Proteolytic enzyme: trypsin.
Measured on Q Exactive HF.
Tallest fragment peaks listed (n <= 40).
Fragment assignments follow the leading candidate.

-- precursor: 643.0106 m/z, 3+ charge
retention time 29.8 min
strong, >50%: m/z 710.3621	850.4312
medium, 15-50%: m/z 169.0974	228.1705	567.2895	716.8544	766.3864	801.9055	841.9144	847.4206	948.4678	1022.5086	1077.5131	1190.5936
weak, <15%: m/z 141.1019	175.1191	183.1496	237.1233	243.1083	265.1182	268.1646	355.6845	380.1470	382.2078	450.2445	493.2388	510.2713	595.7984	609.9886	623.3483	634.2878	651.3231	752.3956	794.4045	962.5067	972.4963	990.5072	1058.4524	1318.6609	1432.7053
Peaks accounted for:
141.1019: PA-CO internal
169.0974: PA internal
175.1191: y1
228.1705: b2
243.1083: NQ internal
268.1646: PAV internal
355.6845: y5++
382.2078: PAVN internal
450.2445: y3
567.2895: y14+++
595.7984: y9++
609.9886: y15+++
623.3483: PAVNQI internal
651.3231: y10-NH3++
710.3621: y5
716.8544: y11++
766.3864: y12++
801.9055: y13++
841.9144: y14-NH3++
847.4206: y6
850.4312: y14++
948.4678: y7
1077.5131: y8
1190.5936: y9
1318.6609: y10
1432.7053: y11
Assignment: VKPAVNQIETHPYFQR
Certainty: 99%
Molecular formula: C88H135N25O24
Theoretical neutral mass: 1926.0112 Da
Error: -0.6 ppm
Bond coverage: 13 of 15
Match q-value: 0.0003
Measured neutral mass: 1926.010 Da